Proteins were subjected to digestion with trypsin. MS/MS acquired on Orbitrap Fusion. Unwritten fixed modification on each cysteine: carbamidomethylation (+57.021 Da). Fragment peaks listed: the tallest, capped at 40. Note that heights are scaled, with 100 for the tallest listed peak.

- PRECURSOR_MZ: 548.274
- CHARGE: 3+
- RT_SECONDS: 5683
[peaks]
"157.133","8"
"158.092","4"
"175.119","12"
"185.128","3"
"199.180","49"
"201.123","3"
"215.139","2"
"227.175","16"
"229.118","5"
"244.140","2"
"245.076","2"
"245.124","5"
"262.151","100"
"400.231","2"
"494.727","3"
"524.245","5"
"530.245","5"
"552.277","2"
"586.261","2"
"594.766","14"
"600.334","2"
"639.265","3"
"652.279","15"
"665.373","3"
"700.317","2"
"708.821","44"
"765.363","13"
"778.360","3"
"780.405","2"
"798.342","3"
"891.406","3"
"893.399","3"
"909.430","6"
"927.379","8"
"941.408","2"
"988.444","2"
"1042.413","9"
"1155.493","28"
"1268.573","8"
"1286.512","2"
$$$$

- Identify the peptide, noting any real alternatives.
  LLLDETYRDFDSR (99%)

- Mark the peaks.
  175.119 y1, 262.151 y2, 524.245 y4, 530.245 y8++, 594.766 y9++, 652.279 y10++, 708.821 y11++, 765.363 y12++, 227.175 b2, 158.092 y1-NH3, 244.140 y2-H2O, 245.124 y2-NH3, 941.408 y7-NH3, 199.180 a2, 201.123 internal LD-CO, 229.118 internal LD, 245.076 internal DE

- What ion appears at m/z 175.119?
  Ion y1 is the peak at m/z 175.119: the last residue (R), charge 1+.

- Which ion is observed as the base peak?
  mz=262.151; ion=y2; description=the last 2 residues (SR), charge 1+

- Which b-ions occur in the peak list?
  b2.

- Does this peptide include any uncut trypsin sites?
  1, on the C-terminal side of R8.